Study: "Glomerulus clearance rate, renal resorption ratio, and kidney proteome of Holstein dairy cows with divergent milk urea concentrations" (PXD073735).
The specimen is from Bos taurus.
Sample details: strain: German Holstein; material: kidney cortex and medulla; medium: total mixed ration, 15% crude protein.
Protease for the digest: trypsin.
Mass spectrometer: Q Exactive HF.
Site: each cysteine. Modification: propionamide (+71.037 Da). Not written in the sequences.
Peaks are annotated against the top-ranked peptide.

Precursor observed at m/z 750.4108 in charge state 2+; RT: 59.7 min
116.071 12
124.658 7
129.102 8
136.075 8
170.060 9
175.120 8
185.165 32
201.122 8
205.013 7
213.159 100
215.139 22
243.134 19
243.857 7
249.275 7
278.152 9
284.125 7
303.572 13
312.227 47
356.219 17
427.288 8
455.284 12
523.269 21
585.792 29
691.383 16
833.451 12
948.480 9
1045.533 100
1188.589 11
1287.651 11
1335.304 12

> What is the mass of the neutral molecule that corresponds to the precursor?
1498.807 Da, i.e. (m/z − 1.00728) × 2.

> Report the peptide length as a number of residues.
Its length is 15 residues.

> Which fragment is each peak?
{"278.152": "y2 +MK", "691.383": "y7", "833.451": "y9 +AA", "948.480": "y10 +D", "1045.533": "y11 +P", "523.269": "y11++", "1188.589": "y12 +E[+14.0157]", "1287.651": "y13 +V", "213.159": "b2 +VL", "312.227": "b3 +V", "455.284": "b4 +E[+14.0157]", "129.102": "y1-H2O", "585.792": "y12-H2O++", "185.165": "a2", "427.288": "a4", "215.139": "VE[+14.0157]-CO internal", "243.134": "VE[+14.0157] internal", "284.125": "PDA internal", "356.219": "LVE[+14.0157] internal"}

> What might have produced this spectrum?
VLVE[+14.0157]PDAASGVAVMK
How sure: fairly confident, 90%

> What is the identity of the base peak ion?
m/z 1045.533, ion y11, the last 11 residues (PDAASGVAVMK), charge 1+.